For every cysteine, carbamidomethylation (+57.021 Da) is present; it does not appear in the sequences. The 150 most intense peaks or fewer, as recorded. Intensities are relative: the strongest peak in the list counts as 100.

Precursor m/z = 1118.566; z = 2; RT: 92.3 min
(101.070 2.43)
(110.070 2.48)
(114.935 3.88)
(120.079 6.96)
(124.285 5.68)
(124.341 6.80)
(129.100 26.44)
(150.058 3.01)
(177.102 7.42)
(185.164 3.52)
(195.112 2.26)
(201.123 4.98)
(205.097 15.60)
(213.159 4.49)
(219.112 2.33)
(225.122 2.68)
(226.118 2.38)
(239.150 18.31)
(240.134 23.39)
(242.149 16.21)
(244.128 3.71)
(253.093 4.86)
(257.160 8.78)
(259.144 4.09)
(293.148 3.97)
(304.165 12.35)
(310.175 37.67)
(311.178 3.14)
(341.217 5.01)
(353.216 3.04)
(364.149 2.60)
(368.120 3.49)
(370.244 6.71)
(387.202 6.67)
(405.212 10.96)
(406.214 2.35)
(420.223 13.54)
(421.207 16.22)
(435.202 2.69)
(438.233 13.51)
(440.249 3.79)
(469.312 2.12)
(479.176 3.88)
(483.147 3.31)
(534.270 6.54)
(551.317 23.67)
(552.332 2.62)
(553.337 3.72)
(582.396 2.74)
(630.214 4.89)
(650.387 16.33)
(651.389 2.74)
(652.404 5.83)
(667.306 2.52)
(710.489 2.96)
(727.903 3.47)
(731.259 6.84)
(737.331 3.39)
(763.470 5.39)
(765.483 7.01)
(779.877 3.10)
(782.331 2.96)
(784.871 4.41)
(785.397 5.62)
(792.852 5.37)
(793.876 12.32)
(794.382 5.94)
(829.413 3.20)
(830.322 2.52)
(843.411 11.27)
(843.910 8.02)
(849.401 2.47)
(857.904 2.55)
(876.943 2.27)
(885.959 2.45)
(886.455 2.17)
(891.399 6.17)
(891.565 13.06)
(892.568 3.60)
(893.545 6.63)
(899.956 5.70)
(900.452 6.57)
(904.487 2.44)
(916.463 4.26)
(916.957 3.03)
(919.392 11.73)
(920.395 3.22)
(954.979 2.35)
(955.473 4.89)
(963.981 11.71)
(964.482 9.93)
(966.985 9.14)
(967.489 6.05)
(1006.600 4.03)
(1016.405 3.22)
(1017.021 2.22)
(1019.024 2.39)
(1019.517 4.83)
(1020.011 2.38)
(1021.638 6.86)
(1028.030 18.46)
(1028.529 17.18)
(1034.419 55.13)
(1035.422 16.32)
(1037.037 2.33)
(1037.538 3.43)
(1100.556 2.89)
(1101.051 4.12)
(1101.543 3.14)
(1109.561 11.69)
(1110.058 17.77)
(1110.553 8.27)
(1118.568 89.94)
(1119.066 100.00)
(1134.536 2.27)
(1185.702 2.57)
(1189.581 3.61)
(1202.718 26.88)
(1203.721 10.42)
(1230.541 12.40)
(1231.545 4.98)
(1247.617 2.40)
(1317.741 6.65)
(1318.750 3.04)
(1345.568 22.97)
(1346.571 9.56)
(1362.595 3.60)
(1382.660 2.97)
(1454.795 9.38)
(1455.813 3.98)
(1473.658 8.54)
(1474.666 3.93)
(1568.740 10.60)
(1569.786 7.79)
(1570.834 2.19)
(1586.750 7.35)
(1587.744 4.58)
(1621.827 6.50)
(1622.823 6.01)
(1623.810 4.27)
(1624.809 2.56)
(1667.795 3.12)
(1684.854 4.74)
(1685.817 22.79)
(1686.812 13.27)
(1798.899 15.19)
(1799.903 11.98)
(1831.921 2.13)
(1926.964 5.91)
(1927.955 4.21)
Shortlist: {"GFVTFDDHDPVDKIVLQKY": "99%"}
PTMs: none
Molecular formula: C104H154N24O31
Intensity explained: 80%
Bond coverage: 17 of 18
Precursor neutral mass: 2235.117 Da
Assigned peaks: imm(Q) = 101.070 | imm(H) = 110.070 | imm(F) = 120.079 | a2 = 177.102 | internal-IV-CO = 185.164 | internal-VT = 201.123 | b2 = 205.097 | internal-IV = 213.159 | internal-LQ = 242.149 | internal-DK = 244.128 | internal-DH = 253.093 | internal-QK = 257.160 | y2-NH3 = 293.148 | b3 = 304.165 | y2 = 310.175 | y2 isotope = 311.178 | internal-VLQ = 341.217 | internal-TFD = 364.149 | internal-DDH = 368.120 | internal-LQK = 370.244 | b4-H2O = 387.202 | b4 = 405.212 | b4 isotope = 406.214 | y3-H2O = 420.223 | y3-NH3 = 421.207 | y3 = 438.233 | internal-PVDK = 440.249 | internal-VLQK = 469.312 | internal-TFDD = 479.176 | internal-DDHD = 483.147 | b5-H2O = 534.270 | y4 = 551.317 | y9²⁺ = 553.337 | y5 = 650.387 | y5 isotope = 651.389 | internal-PVDKIV = 652.404 | b6 = 667.306 | y12²⁺ = 727.903 | b13²⁺ = 737.331 | y6 = 763.470 | b7 = 782.331 | b14-H2O²⁺ = 784.871 | b14²⁺ = 793.876 | b14²⁺ isotope = 794.382 | b15²⁺ = 843.411 | b15²⁺ isotope = 843.910 | a8 = 891.399 | y7 = 891.565 | y7 isotope = 892.568 | b16²⁺ = 899.956 | b16²⁺ isotope = 900.452 | y15²⁺ = 916.463 | y15²⁺ isotope = 916.957 | b8 = 919.392 | b8 isotope = 920.395 | b17-H2O²⁺ = 954.979 | b17-NH3²⁺ = 955.473 | b17²⁺ = 963.981 | b17²⁺ isotope = 964.482 | y16²⁺ = 966.985 | y16²⁺ isotope = 967.489 | y8 = 1006.600 | b9-H2O = 1016.405 | b18-H2O²⁺ = 1019.024 | b18-NH3²⁺ = 1019.517 | b18-NH3²⁺ isotope = 1020.011 | b18²⁺ = 1028.030 | b18²⁺ isotope = 1028.529 | b9 = 1034.419 | b9 isotope = 1035.422 | precursor-H2O²⁺ = 1109.561 | precursor-NH3²⁺ = 1110.058 | precursor-NH3²⁺ isotope = 1110.553 | precursor²⁺ = 1118.568 | precursor²⁺ isotope = 1119.066 | y10 = 1202.718 | y10 isotope = 1203.721 | b11 = 1230.541 | b11 isotope = 1231.545 | y11 = 1317.741 | y11 isotope = 1318.750 | b12 = 1345.568 | b12 isotope = 1346.571 | y12 = 1454.795 | b13 = 1473.658 | b13 isotope = 1474.666 | b14-H2O = 1568.740 | b14 = 1586.750 | b14 isotope = 1587.744 | b15-H2O = 1667.795 | y14 = 1684.854 | b15 = 1685.817 | b15 isotope = 1686.812 | b16 = 1798.899 | b16 isotope = 1799.903 | y15 = 1831.921 | b17 = 1926.964 | b17 isotope = 1927.955

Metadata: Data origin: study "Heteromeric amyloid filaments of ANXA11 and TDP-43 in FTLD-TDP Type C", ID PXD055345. Organism of origin: Homo sapiens. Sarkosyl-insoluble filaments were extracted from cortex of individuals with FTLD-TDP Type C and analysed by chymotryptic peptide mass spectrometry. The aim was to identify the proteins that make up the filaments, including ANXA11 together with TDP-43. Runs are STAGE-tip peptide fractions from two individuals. Conditions of this sample: material: prefrontal cortex, sarkosyl-insoluble filament extract; clinical group: FTLD-TDP type C; extract: sarkosyl-insoluble, chymotrypsin digest; fraction: 4. Proteins were proteolysed with chymotrypsin. MS instrument: Q Exactive Plus | fragmentation: HCD.